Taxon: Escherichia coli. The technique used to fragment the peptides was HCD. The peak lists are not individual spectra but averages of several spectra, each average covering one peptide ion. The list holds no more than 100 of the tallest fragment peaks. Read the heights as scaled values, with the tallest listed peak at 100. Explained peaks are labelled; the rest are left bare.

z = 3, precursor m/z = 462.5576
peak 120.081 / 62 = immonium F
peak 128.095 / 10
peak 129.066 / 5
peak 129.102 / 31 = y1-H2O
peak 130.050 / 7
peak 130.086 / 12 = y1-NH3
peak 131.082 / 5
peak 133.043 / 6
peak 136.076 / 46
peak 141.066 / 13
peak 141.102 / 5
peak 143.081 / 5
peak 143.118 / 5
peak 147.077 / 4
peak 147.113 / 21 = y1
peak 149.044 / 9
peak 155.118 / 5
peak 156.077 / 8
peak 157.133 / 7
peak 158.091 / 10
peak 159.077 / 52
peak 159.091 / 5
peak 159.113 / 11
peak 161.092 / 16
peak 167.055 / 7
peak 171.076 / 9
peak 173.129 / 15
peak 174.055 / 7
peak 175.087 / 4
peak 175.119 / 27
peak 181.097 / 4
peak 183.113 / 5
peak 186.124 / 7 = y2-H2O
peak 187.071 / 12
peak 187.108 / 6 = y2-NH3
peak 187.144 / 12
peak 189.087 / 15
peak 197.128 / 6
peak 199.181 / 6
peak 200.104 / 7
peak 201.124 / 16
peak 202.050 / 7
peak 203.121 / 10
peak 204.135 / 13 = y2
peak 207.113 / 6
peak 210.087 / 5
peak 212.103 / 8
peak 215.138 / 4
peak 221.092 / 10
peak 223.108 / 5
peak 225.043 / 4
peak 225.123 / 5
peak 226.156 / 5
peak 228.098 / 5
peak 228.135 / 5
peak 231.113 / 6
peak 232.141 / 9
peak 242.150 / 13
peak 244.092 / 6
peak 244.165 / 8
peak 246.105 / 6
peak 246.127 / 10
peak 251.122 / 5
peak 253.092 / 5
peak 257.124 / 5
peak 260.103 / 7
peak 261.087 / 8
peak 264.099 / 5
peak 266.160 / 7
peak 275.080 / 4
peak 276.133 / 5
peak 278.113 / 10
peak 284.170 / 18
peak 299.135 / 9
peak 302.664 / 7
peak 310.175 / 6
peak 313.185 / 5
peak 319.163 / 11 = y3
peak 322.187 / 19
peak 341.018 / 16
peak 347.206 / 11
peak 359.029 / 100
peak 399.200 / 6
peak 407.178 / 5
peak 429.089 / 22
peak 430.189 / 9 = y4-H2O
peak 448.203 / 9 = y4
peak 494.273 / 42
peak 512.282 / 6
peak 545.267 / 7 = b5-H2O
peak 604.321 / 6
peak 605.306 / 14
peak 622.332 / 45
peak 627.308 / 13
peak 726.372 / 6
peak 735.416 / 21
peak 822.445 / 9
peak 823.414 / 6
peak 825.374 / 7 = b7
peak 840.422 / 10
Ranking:
- KFTEGFDIEN[Deamidated]GK (fairly high, 90%)
Mods: deamidation on N10
Formula: C62H92N14O22
Intensity explained: 16%
Backbone bonds with an ion: 5 of 11
Protein match: Glycerophosphodiester phosphodiesterase, periplasmic (glpQ, P09394)
Residues: 116-127